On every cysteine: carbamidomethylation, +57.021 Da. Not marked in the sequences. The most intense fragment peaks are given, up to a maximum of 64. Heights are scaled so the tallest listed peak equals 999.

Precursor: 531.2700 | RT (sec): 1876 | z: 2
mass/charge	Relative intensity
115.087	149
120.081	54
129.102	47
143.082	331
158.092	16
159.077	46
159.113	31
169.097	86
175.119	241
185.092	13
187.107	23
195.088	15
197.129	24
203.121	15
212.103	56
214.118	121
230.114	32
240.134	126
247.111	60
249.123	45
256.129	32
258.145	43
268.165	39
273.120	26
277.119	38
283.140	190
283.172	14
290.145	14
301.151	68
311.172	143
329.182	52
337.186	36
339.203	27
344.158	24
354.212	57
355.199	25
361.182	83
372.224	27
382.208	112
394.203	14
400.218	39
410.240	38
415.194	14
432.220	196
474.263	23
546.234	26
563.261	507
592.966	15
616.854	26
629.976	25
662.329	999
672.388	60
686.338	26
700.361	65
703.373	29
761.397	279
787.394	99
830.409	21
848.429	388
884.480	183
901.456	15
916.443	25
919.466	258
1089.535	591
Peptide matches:
* AAASVVMAADR - strong, 90%
PTMs: none
Molecular formula: C43H76N14O15S
Precursor error: -7.6 ppm
Share of listed intensity explained: 71%
Species: Homo sapiens
Fragment annotation: y6 = 662.329, y5 = 563.261, y8 = 848.429, b2 = 143.082, y7 = 761.397, y9 = 919.466, y1 = 175.119, y4 = 432.220, b4-H2O = 283.140, a2 = 115.087, internal ASV-H2O = 240.134, b3 = 214.118, b5-H2O = 382.208, internal SV-H2O = 169.097, y3 = 361.182, b4 = 301.151, internal AAS-H2O = 212.103, internal AASV = 329.182, internal AS = 159.077, internal ASV = 258.145, b5 = 400.218, internal AAS = 230.114, internal SV-CO = 159.113, a5 = 372.224, y5-NH3 = 546.234, y2-NH3 = 273.120, y3-NH3 = 344.158, internal SV = 187.107, y1-NH3 = 158.092, y9-H2O = 901.456, y4-NH3 = 415.194, y2 = 290.145

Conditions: Sample source (organism): Homo sapiens. Fragmentation = HCD.